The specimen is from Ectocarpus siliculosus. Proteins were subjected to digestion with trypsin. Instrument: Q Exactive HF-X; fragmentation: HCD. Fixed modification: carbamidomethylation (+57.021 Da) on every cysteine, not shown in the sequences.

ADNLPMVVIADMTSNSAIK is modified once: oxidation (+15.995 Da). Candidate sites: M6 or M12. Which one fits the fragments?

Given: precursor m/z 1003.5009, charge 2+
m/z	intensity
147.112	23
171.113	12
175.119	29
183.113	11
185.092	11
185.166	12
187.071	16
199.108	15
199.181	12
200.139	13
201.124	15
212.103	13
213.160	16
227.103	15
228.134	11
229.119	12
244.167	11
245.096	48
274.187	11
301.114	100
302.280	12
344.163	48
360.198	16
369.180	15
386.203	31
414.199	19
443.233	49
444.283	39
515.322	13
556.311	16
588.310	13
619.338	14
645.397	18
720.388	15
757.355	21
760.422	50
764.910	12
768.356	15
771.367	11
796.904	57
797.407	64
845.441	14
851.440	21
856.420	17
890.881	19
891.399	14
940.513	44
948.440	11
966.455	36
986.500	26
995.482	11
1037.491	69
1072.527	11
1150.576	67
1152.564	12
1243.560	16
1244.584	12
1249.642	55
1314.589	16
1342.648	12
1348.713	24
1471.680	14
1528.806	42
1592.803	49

Evidence: y10 at 1037.491, y11 at 1150.576 and y12 at 1249.642. Fits M6. Does not fit M12. It sits on M6: ADNLPM(ox)VVIADMTSNSAIK.

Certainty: 99%
Explained peaks:
y1 147.112
b2 187.071
b3 301.114
internal PM(ox)V 344.163
a4 386.203
b4 414.199
internal PM(ox)VV 443.233
y6 619.338
y7 720.388
b7 757.355
y15-CH4SO²⁺ 764.910
y15²⁺ 796.904
y15²⁺ isotope 797.407
b8 856.420
y9-H2O 948.440
y9 966.455
y10 1037.491
y11 1150.576
y12 1249.642
y13 1348.713
y15-CH4SO 1528.806
y15 1592.803